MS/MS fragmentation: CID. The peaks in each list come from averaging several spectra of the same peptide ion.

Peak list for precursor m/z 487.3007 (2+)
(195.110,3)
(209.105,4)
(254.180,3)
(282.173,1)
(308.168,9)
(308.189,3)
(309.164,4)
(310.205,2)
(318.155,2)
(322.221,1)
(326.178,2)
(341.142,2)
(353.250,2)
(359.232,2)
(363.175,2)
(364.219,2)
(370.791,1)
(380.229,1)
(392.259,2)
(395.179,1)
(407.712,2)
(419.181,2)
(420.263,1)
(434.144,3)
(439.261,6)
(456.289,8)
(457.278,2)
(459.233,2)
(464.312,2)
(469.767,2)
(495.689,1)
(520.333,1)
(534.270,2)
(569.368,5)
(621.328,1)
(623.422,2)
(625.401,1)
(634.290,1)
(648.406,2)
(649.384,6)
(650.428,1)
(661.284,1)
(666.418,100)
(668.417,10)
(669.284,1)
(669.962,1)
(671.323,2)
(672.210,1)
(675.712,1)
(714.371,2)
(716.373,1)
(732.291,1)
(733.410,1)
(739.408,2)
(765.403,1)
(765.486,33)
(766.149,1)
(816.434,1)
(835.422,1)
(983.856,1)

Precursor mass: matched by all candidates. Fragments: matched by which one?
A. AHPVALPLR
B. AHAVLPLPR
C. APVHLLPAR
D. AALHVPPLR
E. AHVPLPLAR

E: AHVPLPLAR. Looking at matched b and y ions, we get 3 for A, 2 for B, 2 for C, 0 for D and 8 for E.

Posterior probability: 0.99
Fragment ions:
| m/z | ion |
|---|---|
| 209.105 | b2 |
| 282.173 | internal-PLA |
| 308.168 | b3 |
| 308.189 | b6²⁺ |
| 310.205 | internal-VPL |
| 359.232 | y3 |
| 439.261 | y4-NH3 |
| 456.289 | y4 |
| 569.368 | y5 |
| 649.384 | y6-NH3 |
| 666.418 | y6 |
| 765.486 | y7 |